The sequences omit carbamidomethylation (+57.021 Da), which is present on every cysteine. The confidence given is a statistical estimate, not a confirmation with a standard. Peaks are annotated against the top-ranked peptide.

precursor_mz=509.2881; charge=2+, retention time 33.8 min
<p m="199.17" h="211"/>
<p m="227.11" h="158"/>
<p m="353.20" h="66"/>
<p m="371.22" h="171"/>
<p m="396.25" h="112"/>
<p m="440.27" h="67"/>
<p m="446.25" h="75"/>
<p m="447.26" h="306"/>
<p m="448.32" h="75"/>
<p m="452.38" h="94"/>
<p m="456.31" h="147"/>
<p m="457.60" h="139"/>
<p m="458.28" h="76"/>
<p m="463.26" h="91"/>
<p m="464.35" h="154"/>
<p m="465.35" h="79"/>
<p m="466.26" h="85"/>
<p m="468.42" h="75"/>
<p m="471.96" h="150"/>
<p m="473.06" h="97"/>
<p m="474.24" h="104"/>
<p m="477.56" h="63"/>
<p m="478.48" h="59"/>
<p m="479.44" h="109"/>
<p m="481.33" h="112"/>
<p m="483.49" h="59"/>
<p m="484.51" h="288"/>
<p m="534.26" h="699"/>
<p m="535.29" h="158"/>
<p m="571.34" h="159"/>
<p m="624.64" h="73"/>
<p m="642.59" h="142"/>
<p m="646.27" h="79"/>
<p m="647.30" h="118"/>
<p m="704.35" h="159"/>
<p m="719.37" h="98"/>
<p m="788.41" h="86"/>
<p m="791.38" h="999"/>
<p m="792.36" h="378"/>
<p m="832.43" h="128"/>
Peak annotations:
  199.17 a2
  227.11 b2
  353.20 b4-H2O
  371.22 b4
  396.25 y8++
  447.26 y4
  448.32 y4 M+1
  456.31 a5
  466.26 b5-H2O
  534.26 y5
  535.29 y5 M+1
  571.34 b6
  647.30 y6
  704.35 y7
  791.38 y8
  792.36 y8 M+1
Top hit: LISGISGQSR [0.99]
Mods: none
Precursor mass error: +0.2 ppm
Explained intensity: 62%
Backbone bonds with an ion: 5 of 9
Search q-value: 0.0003
Organism: Trypanosoma cruzi
Precursor neutral mass: 1016.562 Da
Order not fixed by the main ion series: G7-R10

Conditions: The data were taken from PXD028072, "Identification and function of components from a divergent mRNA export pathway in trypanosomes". Origin (species): Trypanosoma cruzi Dm28c. Sample details: strain: Dm28c; treatment: pull-down bait TcSub2. The proteins were cleaved with trypsin. Instrument | LTQ Orbitrap XL ETD. Fragment masses are of low resolution, good to about 0.5 m/z.